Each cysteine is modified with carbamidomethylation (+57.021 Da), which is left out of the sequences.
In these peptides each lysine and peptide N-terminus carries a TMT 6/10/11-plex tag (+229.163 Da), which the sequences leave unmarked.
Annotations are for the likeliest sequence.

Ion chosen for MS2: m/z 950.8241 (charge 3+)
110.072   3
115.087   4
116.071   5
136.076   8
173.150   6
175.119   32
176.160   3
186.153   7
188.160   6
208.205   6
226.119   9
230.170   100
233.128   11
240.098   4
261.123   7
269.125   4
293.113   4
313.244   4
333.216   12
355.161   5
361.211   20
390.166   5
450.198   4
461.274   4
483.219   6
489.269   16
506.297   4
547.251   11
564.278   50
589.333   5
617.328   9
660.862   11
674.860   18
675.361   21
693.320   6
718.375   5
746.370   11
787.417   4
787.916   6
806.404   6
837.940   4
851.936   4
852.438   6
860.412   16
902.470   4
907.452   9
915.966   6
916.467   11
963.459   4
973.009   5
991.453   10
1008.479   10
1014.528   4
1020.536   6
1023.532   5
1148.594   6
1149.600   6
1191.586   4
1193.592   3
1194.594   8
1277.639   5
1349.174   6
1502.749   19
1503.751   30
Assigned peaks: 175.12 (y1+ +R) | 564.28 (y4+ +PYE) | 693.32 (y5+ +E) | 806.40 (y6+ +L) | 907.45 (y7+ +T) | 1020.54 (y8+ +L) | 1148.59 (y9+ +Q) | 1277.64 (y10+ +E) | 1502.75 (y12+ +PQ) | 361.21 (b1+ +M) | 489.27 (b2+ +Q) | 617.33 (b3+ +Q) | 746.37 (b4+ +E) | 860.41 (b5+ +N) | 991.45 (b6+ +M) | 674.86 (b7++ +K) | 787.42 (b9++ +PQ) | 851.94 (b10++ +E) | 915.97 (b11++ +Q) | 450.20 (y3-NH3+) | 547.25 (y4-NH3+) | 1014.53 (b13-NH3++) | 333.22 (a1+) | 461.27 (a2+) | 589.33 (a3+) | 718.38 (a4+) | 963.46 (a6+) | 226.12 (internal-PQ) | 233.13 (internal-PY-CO) | 261.12 (internal-PY) | 293.11 (internal-YE) | 355.16 (internal-PQE) | 390.17 (internal-EPY) | 483.22 (internal-PQEQ) | 136.08 (immonium Y) | 230.17 (tag ion) | 675.36 (b7++ iso1) | 787.92 (b9++ iso1) | 852.44 (b10++ iso1) | 916.47 (b11++ iso1) | 1149.60 (y9+ iso1) | 1503.75 (y12+ iso1)
Best hit: MQQENMKPQEQLTLEPYER, firm
Explained intensity: 82%
Backbone bonds with an ion: 15 of 18
Protein match: rRNA 2'-O-methyltransferase fibrillarin (FBL, P22087)
Location: 286-304
Organism: Homo sapiens
Order not shown by the fragments: P8-Q9, P16-E18

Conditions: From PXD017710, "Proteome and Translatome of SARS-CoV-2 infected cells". The analysed material came from Homo sapiens. The sample: run type: fraction series; material: cells; fraction: 3. Digest: trypsin. Fragmentation by HCD; spectra measured on Q Exactive HF.